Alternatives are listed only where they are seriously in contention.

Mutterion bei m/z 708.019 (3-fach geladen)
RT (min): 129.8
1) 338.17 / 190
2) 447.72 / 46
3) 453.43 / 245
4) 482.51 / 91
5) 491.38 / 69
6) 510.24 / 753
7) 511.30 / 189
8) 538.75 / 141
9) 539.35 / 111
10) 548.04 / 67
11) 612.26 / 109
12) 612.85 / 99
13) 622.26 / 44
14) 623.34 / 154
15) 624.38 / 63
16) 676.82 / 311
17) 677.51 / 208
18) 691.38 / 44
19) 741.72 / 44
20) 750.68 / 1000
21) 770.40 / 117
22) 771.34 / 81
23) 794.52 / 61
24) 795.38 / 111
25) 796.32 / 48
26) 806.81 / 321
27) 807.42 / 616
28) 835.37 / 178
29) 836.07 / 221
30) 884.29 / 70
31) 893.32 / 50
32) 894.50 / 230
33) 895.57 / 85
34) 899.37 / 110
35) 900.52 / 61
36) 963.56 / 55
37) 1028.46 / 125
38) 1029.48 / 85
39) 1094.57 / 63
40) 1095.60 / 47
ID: (+304.21)-NGDGFVSLEEFLGDYR - 99%
Calculated monoisotopic mass: 2121.0339 Da | Intensity explained: 70% | Bond coverage: 10 of 15 | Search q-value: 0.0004 | Organism: Mus musculus | Measured neutral mass: 2121.035 Da | Order not shown by the fragments: N1-F5, Y15-R16
Peak annotations: y2 at 338.17 | b6^2 at 447.72 | b7^2 at 491.38 | y4 at 510.24 | y4 13C at 511.30 | b8-H2O^2 at 538.75 | b8^2 at 548.04 | b9^2 at 612.26 | y5 at 623.34 | y5 13C at 624.38 | b10^2 at 676.82 | b11^2 at 750.68 | y6 at 770.40 | b5 at 795.38 | b5 13C at 796.32 | b12^2 at 806.81 | b13^2 at 835.37 | b6 at 894.50 | b6 13C at 895.57 | y7 at 899.37 | y7 13C at 900.52 | b7-H2O at 963.56 | y8 at 1028.46 | y8 13C at 1029.48 | b8 at 1094.57 | b8 13C at 1095.60

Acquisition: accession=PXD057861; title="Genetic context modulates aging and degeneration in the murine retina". Species sampled: Mus musculus. Experimental condition: material: retina; mixed conditions: nine mouse strains at 4, 12 and 18 months, both sexes, plus pooled carrier channel. Enzymatic digestion was performed using trypsin. Acquisition details: instrument Orbitrap Eclipse, fragmentation CID. Expect fragment mass errors of up to 0.5 m/z.